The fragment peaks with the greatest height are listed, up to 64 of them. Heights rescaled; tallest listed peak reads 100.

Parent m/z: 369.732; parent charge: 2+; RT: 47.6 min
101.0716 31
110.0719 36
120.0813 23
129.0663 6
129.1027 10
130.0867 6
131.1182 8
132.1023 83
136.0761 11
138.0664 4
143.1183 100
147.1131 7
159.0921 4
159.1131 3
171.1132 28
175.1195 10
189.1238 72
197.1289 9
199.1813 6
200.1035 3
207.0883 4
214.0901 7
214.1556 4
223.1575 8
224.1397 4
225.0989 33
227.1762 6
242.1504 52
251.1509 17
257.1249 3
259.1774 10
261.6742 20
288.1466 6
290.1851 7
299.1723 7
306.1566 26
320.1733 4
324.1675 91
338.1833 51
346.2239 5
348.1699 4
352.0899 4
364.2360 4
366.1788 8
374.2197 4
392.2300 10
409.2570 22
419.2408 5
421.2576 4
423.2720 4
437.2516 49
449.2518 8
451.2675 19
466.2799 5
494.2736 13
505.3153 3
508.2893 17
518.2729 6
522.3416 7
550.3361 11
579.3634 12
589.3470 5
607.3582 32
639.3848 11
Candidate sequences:
- VSHLLGI, probability 95%
PTMs: none
Elemental formula: C34H59N9O9
Monoisotopic mass: 737.4436 Da
Intensity explained: 53%
Cleavages seen: 5 of 6
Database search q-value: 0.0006
Protein: Myosin-9 (MYH9, P35579)
Position in protein: 374-380
Organism: Homo sapiens
Peptide ends: one end was not made by the enzyme
Residues the ladder does not order: S2-H3
Identified fragments:
101.0716 31 ?
110.0719 36 Imm-H
120.0813 23 ?
129.0663 6 ?
129.1027 10 ?
130.0867 6 ?
131.1182 8 ?
132.1023 83 y1
136.0761 11 ?
138.0664 4 ?
143.1183 100 ?
147.1131 7 ?
159.0921 4 ?
159.1131 3 a2
171.1132 28 y2-H2O
175.1195 10 ?
189.1238 72 y2
197.1289 9 ?
199.1813 6 ?
200.1035 3 ?
207.0883 4 ?
214.0901 7 ?
214.1556 4 ?
223.1575 8 ?
224.1397 4 ?
225.0989 33 ?
227.1762 6 ?
242.1504 52 ?
251.1509 17 ?
257.1249 3 ?
259.1774 10 ?
261.6742 20 ?
288.1466 6 ?
290.1851 7 ?
299.1723 7 ?
306.1566 26 b3-H2O
320.1733 4 internal SHL-H2O
324.1675 91 b3
338.1833 51 internal SHL
346.2239 5 ?
348.1699 4 ?
352.0899 4 ?
364.2360 4 internal HLL
366.1788 8 ?
374.2197 4 ?
392.2300 10 ?
409.2570 22 a4
419.2408 5 b4-H2O
421.2576 4 internal HLLG
423.2720 4 ?
437.2516 49 b4
449.2518 8 ?
451.2675 19 internal SHLL
466.2799 5 ?
494.2736 13 ?
505.3153 3 ?
508.2893 17 ?
518.2729 6 ?
522.3416 7 a5
550.3361 11 b5
579.3634 12 a6
589.3470 5 b6-H2O
607.3582 32 b6
639.3848 11 y6

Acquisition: Sample from Homo sapiens. The sample: strain: SK-MEL-103; material: cells; treatment: bait: FLAG-S-NRAS Q61R; extract: tandem affinity purification (anti-FLAG then S-protein). Protease for the digest: trypsin. Data were collected with HCD fragmentation on Q Exactive.